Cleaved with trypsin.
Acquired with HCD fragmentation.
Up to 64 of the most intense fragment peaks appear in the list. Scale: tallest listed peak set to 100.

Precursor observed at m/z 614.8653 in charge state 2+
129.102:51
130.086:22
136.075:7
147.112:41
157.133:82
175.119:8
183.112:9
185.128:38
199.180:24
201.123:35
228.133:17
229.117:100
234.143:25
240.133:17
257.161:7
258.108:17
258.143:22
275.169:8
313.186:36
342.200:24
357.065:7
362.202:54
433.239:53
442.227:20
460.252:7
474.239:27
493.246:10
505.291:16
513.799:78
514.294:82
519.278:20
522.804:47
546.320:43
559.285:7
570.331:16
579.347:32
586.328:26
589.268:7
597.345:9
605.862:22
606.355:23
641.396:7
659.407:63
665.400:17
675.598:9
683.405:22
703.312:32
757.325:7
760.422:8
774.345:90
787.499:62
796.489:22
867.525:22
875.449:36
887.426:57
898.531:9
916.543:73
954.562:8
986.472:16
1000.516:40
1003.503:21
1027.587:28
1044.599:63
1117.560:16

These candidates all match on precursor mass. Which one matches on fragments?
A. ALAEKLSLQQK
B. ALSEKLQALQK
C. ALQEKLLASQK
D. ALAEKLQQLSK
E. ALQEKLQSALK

C fits best. Matched fragment ions of the b and y series: 7 for A, 7 for B, 18 for C, 6 for D and 13 for E.

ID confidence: firm
Matched peaks: 129.102 [y1-H2O]; 130.086 [y1-NH3]; 147.112 [y1]; 157.133 [a2]; 185.128 [b2]; 257.161 [y2-H2O]; 258.108 [int. QE]; 258.143 [y2-NH3]; 275.169 [y2]; 313.186 [b3]; 362.202 [y3]; 433.239 [y4]; 442.227 [b4]; 513.799 [y9-H2O++]; 514.294 [y9-NH3++]; 522.804 [y9++]; 546.320 [y5]; 579.347 [y10++]; 605.862 [parent-H2O++]; 606.355 [parent-NH3++]; 641.396 [y6-H2O]; 659.407 [y6]; 665.400 [b6-H2O]; 683.405 [b6]; 787.499 [y7]; 796.489 [b7]; 867.525 [b8]; 898.531 [y8-H2O]; 916.543 [y8]; 954.562 [b9]; 1044.599 [y9]